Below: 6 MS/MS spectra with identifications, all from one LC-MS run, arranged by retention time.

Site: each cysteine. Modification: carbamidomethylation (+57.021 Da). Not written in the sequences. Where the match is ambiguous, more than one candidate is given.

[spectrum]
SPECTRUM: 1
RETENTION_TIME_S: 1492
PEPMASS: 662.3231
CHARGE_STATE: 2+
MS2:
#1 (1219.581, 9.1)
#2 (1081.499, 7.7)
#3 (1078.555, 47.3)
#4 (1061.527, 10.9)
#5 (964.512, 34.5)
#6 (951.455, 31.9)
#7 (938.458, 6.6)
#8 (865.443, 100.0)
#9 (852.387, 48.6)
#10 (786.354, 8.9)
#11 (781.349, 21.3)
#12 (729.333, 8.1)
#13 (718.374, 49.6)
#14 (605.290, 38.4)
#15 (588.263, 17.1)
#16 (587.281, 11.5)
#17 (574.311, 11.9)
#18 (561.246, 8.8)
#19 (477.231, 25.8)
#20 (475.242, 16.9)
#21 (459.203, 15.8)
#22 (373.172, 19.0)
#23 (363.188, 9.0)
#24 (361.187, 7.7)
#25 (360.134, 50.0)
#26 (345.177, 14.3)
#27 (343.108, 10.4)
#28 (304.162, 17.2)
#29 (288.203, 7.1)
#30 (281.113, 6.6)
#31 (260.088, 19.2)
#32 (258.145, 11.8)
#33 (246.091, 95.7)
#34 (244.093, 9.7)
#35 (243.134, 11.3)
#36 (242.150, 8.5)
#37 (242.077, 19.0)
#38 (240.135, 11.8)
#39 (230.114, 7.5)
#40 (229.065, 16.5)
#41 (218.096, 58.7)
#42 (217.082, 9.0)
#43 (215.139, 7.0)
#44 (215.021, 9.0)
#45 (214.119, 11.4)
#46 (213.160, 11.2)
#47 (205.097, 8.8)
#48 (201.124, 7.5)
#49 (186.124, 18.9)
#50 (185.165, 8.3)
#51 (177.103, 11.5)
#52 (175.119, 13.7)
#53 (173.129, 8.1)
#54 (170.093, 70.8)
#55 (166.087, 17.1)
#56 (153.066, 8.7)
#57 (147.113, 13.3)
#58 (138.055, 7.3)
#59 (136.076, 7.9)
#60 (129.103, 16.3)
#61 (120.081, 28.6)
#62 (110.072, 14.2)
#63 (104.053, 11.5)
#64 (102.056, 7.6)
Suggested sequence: NMNVFIQNSQ[Deamidated]K
Reliability: 95%
Monoisotopic mass: 1322.6289 Da
Share of listed intensity explained: 58%
Backbone bonds with an ion: 8 of 10
Interpreted peaks: 104.053 (imm(M)), 120.081 (imm(F)), 129.103 (y1-H2O), 147.113 (y1), 186.124 (int(NV-CO)), 214.119 (int(NV)), 217.082 (int(SQ[Deamidated])), 218.096 (a2), 229.065 (b2-NH3), 242.150 (int(IQ)), 246.091 (b2), 258.145 (y2-H2O), 343.108 (b3-NH3), 345.177 (y3-H2O), 360.134 (b3), 361.187 (int(NVF)), 363.188 (y3), 459.203 (b4), 477.231 (y4), 587.281 (y5-H2O), 588.263 (b5-H2O), 605.290 (y5), 718.374 (y6), 865.443 (y7), 964.512 (y8), 1061.527 (y9-NH3), 1078.555 (y9)

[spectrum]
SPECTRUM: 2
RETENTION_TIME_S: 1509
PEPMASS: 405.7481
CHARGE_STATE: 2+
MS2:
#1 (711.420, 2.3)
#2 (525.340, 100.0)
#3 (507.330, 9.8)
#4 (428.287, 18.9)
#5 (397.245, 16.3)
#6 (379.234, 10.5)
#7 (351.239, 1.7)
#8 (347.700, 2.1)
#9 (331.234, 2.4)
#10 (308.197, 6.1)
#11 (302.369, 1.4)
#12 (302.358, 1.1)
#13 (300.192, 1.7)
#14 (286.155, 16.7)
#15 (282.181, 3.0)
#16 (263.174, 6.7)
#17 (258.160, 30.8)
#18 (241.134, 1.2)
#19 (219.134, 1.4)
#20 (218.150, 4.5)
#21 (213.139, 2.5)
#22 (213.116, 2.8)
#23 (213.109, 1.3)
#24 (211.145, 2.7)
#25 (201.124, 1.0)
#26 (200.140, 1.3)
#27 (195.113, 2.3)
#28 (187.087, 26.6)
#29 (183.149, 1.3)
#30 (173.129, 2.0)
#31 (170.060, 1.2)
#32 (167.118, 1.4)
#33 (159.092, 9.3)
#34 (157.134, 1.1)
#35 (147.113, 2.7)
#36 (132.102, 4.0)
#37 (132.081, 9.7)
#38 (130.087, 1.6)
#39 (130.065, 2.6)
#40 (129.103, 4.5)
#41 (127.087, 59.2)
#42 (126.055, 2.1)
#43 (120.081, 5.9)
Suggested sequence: VWPPLAK
Reliability: 99%
Monoisotopic mass: 809.4800 Da
Share of listed intensity explained: 60%
Backbone bonds with an ion: 6 of 6
Interpreted peaks: 129.103 (y1-H2O), 130.087 (y1-NH3), 147.113 (y1), 159.092 (imm(W)), 167.118 (int(PP-CO)), 183.149 (int(PL-CO)), 195.113 (int(PP)), 200.140 (y2-H2O), 201.124 (y2-NH3), 211.145 (int(PL)), 218.150 (y2), 258.160 (a2), 263.174 (y5++), 282.181 (int(PLA)), 286.155 (b2), 308.197 (int(PPL)), 331.234 (y3), 347.700 (y6-NH3++), 379.234 (int(PPLA)), 428.287 (y4), 525.340 (y5), 711.420 (y6)

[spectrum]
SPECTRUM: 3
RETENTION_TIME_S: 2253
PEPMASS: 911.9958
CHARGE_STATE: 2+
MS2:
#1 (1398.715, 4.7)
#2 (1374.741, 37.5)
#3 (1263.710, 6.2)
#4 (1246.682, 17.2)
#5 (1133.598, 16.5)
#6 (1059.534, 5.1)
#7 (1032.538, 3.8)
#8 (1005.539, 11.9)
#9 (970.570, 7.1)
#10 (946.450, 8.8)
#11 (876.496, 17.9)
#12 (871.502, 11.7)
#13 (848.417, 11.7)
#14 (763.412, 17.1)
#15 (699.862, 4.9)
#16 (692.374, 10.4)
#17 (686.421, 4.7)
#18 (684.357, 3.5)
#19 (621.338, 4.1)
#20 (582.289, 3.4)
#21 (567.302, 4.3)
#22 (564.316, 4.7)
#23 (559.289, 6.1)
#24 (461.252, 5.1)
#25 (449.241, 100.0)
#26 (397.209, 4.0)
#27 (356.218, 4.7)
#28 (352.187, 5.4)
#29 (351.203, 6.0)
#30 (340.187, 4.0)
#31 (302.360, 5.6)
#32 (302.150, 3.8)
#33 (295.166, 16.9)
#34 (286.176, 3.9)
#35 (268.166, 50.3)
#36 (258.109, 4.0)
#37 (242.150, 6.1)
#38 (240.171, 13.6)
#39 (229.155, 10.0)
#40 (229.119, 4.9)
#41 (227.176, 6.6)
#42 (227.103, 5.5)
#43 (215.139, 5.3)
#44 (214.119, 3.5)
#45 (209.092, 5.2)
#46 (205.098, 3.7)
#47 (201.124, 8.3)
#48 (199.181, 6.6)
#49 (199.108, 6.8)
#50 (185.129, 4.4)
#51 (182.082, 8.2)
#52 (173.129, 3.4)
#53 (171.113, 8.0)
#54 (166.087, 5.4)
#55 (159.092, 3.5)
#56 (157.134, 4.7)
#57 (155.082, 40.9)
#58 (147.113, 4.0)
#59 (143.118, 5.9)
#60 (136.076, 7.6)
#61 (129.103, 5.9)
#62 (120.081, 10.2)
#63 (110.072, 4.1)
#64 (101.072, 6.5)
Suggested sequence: AILEHGAAIEQLQPGLY
Reliability: 99%
Monoisotopic mass: 1821.9625 Da
Share of listed intensity explained: 67%
Backbone bonds with an ion: 13 of 16
Interpreted peaks: 101.072 (imm(Q)), 110.072 (imm(H)), 136.076 (imm(Y)), 143.118 (int(GL-CO)), 155.082 (int(PG)), 157.134 (a2), 171.113 (int(GL)), 182.082 (y1), 185.129 (b2), 199.181 (int(IL-CO)), 227.176 (int(IL)), 242.150 (int(QL)), 258.109 (int(EQ)), 268.166 (int(PGL)), 295.166 (y2), 352.187 (y3), 356.218 (int(ILE)), 449.241 (y4), 564.316 (b5), 567.302 (b11++), 621.338 (b6), 692.374 (b7), 763.412 (b8), 876.496 (b9), 1005.539 (b10), 1133.598 (b11), 1246.682 (b12), 1374.741 (b13)

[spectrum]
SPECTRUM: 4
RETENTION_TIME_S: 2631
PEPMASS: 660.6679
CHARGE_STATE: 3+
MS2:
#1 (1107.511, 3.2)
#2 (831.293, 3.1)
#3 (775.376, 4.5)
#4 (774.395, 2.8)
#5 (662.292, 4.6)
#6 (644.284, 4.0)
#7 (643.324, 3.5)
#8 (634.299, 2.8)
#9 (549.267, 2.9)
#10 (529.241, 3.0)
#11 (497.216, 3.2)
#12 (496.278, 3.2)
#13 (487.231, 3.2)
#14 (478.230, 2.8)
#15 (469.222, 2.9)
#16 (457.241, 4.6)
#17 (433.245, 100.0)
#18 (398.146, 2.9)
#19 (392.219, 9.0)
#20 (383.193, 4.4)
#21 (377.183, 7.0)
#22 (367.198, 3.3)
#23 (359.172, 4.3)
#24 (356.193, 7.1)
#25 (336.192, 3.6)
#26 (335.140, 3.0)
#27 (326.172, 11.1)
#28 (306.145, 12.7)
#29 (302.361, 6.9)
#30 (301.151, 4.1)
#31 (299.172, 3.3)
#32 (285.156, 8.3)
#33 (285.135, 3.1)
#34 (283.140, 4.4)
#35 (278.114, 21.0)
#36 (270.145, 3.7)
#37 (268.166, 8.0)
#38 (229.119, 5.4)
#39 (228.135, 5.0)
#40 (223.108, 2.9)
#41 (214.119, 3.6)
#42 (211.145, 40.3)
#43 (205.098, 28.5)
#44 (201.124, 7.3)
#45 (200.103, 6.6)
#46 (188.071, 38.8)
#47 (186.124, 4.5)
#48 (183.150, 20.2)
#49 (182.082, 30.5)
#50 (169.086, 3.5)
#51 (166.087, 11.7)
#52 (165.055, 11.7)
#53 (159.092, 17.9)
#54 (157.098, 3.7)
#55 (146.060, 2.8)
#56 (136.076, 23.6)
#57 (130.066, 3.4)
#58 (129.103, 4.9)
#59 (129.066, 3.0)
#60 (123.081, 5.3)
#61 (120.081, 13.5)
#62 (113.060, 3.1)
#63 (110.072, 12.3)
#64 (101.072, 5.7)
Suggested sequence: YNVTASGTAGANLVGVQATW
Reliability: 90%
Monoisotopic mass: 1978.9749 Da
Share of listed intensity explained: 28%
Backbone bonds with an ion: 7 of 19
Interpreted peaks: 101.072 (imm(Q)), 136.076 (imm(Y)), 159.092 (imm(W)), 200.103 (int(AGA)), 205.098 (y1), 278.114 (b2), 283.140 (int(QAT-H2O)), 285.156 (int(GVQ)), 299.172 (int(ANL)), 301.151 (int(QAT)), 306.145 (y2), 356.193 (int(GANL)), 359.172 (b3-H2O), 377.183 (b3), 478.230 (b4), 487.231 (y4-H2O), 549.267 (b5), 643.324 (y6-H2O), 1107.511 (b12)

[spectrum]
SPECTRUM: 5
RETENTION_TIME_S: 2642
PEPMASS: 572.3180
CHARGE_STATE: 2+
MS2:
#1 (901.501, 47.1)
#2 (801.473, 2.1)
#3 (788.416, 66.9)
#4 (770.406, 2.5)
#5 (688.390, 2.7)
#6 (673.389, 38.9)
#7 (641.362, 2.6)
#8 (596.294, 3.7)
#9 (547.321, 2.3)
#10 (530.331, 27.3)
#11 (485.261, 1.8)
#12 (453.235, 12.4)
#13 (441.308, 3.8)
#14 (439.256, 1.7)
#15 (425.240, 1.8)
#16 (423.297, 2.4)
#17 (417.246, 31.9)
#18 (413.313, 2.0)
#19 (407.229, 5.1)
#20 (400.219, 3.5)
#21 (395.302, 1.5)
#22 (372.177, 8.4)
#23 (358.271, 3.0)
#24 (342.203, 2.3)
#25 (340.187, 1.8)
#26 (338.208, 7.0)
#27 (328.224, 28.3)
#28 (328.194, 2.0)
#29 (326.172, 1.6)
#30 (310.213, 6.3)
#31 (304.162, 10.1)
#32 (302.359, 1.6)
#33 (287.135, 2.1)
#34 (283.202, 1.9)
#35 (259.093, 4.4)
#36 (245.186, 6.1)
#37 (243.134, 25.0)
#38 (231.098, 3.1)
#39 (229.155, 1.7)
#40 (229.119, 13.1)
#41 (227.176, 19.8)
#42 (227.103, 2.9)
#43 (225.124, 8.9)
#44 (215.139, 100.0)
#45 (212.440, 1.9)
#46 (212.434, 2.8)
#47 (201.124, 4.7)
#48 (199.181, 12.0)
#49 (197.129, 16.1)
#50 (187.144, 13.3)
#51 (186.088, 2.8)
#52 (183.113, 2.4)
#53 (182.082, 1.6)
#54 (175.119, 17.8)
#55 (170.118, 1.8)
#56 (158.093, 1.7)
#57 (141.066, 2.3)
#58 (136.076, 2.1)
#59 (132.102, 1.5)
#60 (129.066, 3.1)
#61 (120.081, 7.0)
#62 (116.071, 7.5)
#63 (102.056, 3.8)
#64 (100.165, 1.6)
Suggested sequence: ELLDE[Methyl]ILER
Reliability: 90%
Monoisotopic mass: 1142.6183 Da
Share of listed intensity explained: 81%
Backbone bonds with an ion: 7 of 8
Interpreted peaks: 102.056 (a1), 158.093 (y1-NH3), 175.119 (y1), 199.181 (int(LL-CO)), 201.124 (int(LD-CO)), 215.139 (a2), 225.124 (b2-H2O), 227.176 (int(LL)), 229.119 (int(LD)), 231.098 (int(DE[Methyl]-CO)), 243.134 (b2), 259.093 (int(DE[Methyl])), 287.135 (y2-NH3), 304.162 (y2), 328.194 (y5-H2O++), 328.224 (a3), 338.208 (b3-H2O), 342.203 (int(LLD)), 372.177 (int(LDE[Methyl])), 400.219 (y3-NH3), 417.246 (y3), 453.235 (b4-H2O), 485.261 (int(LLDE[Methyl])), 530.331 (y4), 596.294 (b5-H2O), 673.389 (y5), 770.406 (y6-H2O), 788.416 (y6), 901.501 (y7)

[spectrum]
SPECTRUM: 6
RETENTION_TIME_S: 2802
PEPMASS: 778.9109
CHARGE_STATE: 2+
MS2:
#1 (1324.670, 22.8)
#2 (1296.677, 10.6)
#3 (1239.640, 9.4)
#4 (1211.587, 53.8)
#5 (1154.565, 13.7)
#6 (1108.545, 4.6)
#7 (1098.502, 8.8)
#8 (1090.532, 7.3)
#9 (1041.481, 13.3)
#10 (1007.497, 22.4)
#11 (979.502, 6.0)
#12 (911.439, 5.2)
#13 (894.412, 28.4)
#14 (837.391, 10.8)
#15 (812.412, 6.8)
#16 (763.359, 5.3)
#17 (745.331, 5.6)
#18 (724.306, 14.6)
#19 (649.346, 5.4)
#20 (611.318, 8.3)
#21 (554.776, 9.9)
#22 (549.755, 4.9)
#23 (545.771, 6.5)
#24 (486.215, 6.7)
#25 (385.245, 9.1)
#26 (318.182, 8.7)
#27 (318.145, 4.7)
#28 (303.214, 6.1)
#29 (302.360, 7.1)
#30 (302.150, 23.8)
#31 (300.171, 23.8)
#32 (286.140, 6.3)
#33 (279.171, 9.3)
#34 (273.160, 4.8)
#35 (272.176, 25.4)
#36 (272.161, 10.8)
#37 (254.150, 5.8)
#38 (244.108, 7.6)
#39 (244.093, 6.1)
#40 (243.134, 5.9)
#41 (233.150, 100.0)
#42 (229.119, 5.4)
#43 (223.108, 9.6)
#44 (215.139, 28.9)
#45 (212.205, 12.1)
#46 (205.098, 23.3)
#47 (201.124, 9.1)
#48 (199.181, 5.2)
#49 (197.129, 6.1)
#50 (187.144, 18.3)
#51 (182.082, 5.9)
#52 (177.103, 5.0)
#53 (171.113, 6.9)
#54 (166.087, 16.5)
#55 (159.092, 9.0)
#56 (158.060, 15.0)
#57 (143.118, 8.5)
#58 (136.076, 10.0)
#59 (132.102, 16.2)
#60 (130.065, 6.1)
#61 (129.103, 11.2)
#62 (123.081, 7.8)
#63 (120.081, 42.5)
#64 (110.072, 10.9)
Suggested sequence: FGLPPHYNDLGLTL
Reliability: 99%
Monoisotopic mass: 1555.8035 Da
Share of listed intensity explained: 58%
Backbone bonds with an ion: 9 of 13
Interpreted peaks: 110.072 (imm(H)), 120.081 (imm(F)), 132.102 (y1), 136.076 (imm(Y)), 143.118 (int(GL-CO)), 171.113 (int(GL)), 177.103 (a2), 201.124 (int(DL-CO)), 205.098 (b2), 215.139 (y2-H2O), 229.119 (int(DL)), 233.150 (y2), 254.150 (int(GLT-H2O)), 272.161 (int(GLT)), 286.140 (int(DLG)), 300.171 (b3-H2O), 318.182 (b3), 385.245 (y4-H2O), 611.318 (y11-H2O++), 649.346 (b6), 724.306 (int(PPHYND)), 812.412 (b7), 1041.481 (b9), 1154.565 (b10), 1211.587 (b11), 1239.640 (y11), 1296.677 (a12), 1324.670 (b12)

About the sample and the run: This sample is of Legionella pneumophila origin. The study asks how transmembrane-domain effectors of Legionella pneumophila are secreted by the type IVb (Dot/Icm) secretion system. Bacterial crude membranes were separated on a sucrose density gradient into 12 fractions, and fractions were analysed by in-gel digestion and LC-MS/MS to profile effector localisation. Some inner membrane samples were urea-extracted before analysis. Digestion enzyme: trypsin. MS/MS on Q Exactive, fragmentation by HCD.